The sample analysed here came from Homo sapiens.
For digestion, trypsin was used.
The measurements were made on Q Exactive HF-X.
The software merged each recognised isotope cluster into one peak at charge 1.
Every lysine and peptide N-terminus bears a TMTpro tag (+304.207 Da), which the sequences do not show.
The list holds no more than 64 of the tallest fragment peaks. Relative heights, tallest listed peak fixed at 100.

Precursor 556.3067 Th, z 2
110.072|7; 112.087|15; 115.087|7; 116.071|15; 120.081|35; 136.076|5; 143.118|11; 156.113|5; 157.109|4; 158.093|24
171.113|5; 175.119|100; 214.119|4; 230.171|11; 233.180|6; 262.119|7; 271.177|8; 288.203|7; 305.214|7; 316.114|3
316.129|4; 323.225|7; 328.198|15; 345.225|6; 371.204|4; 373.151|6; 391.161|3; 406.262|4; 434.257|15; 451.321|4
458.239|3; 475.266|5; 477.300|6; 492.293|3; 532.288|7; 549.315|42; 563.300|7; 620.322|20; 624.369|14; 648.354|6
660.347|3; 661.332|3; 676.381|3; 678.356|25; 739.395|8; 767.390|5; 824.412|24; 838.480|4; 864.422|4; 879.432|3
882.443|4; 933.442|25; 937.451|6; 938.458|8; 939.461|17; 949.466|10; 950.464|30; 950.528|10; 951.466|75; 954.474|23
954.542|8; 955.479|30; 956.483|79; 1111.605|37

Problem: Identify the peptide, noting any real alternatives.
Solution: {"EEGFGLR": "very high"}

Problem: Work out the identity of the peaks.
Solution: y1 (175.119) | y5 (549.315) | precursor (1111.605) | imm. F (120.081) | y6 (678.356) | b5 (824.412) | y1-NH3 (158.093) | b3 (620.322) | b1 (434.257) | imm. R-NH3 (112.087) | y3-NH3 (328.198) | a4 (739.395) | y2-NH3 (271.177) | y5-NH3 (532.288) | internal GFG (262.119) | b2 (563.300) | y2 (288.203) | cleaved tag (305.214) | y3 (345.225) | b4 (767.390) | y4-NH3 (475.266) | a1 (406.262) | y1-H2O (157.109) | internal EGFG (391.161) | y4 (492.293) | y6-NH3 (661.332) | y6-H2O (660.347)

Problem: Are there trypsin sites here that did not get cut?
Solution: There are none.